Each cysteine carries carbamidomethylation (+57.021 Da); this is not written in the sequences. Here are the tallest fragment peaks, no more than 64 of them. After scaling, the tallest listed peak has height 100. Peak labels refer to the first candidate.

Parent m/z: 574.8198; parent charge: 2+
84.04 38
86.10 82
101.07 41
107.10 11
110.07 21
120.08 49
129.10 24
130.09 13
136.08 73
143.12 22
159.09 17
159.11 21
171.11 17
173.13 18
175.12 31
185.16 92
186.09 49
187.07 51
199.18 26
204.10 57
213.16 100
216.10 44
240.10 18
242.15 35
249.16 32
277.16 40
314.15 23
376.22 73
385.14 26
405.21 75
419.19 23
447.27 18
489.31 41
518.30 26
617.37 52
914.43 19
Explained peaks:
y2	204.10
y4	419.19
b2	213.16
b3	376.22
b4	489.31
b5	617.37
y2-H2O	186.09
y2-NH3	187.07
y3-H2O	314.15
a2	185.16
int. SQ	216.10
int. IQ	242.15
int. LY-CO	249.16
int. LY	277.16
int. YIQ	405.21
int. LYIQ	518.30
Q-NH3 immonium	84.04
L/I immonium	86.10
Q immonium	101.07
Y immonium	136.08
Leading candidate: VLYIQISQQG
Reliability: almost certain, 99%
Modified residues: none | Calculated mass: 1147.6237 Da | Explained intensity: 75% | Source protein: Uncharacterized protein (TGME49_309600, A0A125YR84) | Taxon: Toxoplasma gondii | Neutral mass: 1147.625 Da | Order taken from the database: V1-L2, S7-Q8, Q9-G10

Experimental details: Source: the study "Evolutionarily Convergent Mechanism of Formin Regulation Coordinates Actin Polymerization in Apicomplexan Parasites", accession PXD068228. The specimen is from Toxoplasma gondii ME49. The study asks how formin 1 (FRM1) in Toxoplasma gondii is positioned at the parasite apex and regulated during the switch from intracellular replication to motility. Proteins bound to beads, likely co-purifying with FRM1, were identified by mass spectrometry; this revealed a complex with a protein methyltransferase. Experimental condition: strain: ME49; extract: in-gel tryptic digest. Protease: trypsin. Recorded on Orbitrap Eclipse.